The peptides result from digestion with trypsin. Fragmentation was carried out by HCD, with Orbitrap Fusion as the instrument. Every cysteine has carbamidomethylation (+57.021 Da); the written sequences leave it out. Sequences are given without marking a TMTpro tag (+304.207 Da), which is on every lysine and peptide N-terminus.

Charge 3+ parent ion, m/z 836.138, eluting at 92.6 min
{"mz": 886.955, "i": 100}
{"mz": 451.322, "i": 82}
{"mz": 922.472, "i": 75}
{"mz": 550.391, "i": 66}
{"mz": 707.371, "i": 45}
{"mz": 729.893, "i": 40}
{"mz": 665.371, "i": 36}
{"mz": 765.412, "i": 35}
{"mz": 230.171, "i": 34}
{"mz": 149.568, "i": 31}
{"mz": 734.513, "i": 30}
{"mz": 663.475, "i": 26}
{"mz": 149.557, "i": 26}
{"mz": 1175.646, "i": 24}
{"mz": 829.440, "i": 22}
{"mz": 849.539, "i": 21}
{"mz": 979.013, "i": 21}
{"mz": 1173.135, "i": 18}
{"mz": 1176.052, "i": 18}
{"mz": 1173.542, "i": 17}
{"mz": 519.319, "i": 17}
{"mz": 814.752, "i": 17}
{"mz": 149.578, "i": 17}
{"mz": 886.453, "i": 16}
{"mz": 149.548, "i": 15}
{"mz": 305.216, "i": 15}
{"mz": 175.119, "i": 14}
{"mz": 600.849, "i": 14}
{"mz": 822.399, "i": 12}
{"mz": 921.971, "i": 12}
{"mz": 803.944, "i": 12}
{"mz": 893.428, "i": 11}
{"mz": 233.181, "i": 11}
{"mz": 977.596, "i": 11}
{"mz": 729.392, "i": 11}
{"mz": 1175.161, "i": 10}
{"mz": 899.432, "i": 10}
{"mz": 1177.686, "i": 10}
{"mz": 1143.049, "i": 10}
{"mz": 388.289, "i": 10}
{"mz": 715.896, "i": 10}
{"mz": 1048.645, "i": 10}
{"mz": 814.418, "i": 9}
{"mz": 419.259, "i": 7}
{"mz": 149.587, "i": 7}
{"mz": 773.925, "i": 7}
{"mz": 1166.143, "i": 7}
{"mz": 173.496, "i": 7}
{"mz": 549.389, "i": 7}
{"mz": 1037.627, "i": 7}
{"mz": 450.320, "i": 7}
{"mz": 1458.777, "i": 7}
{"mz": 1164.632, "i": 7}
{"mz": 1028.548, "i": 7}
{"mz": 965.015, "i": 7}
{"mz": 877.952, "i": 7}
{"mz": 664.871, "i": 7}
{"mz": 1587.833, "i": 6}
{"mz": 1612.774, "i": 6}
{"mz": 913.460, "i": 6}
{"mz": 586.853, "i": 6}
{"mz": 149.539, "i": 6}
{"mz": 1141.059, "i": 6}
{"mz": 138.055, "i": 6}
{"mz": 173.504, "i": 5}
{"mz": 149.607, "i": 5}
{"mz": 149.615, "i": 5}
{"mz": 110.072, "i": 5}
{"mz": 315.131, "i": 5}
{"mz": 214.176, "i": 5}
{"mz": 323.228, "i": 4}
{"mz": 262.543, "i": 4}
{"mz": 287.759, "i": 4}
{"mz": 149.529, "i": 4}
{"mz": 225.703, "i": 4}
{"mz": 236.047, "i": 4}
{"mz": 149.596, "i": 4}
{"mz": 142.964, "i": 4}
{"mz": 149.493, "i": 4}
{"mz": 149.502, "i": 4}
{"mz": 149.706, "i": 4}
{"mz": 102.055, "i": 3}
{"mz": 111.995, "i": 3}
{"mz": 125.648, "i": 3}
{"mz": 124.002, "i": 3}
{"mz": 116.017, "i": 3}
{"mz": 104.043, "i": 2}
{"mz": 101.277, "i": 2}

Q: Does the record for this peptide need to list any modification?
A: None.

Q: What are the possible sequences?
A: NKGEYEEAQDAIVK [99%]

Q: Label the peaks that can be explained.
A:
451.322 → y1
550.391 → y2
663.475 → y3
734.513 → y4
849.539 → y5
977.596 → y6
1048.645 → y7
1177.686 → y8
419.259 → b1
1037.627 → b4
519.319 → b4++
600.849 → b5++
665.371 → b6++
1458.777 → b7
729.893 → b7++
765.412 → b8++
829.440 → b9++
886.955 → b10++
922.472 → b11++
979.013 → b12++
1028.548 → b13++
877.952 → b10-H2O++
913.460 → b11-H2O++
315.131 → internal AQD
102.055 → immonium E
305.216 → tag ion

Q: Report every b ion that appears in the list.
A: b1, b4, b5, b6, b7, b8, b9, b10, b11, b12 and b13.

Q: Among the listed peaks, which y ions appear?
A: y1, y2, y3, y4, y5, y6, y7 and y8.

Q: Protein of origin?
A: DNA mismatch repair protein Msh2 (Msh2, P43247), residues 566 to 579.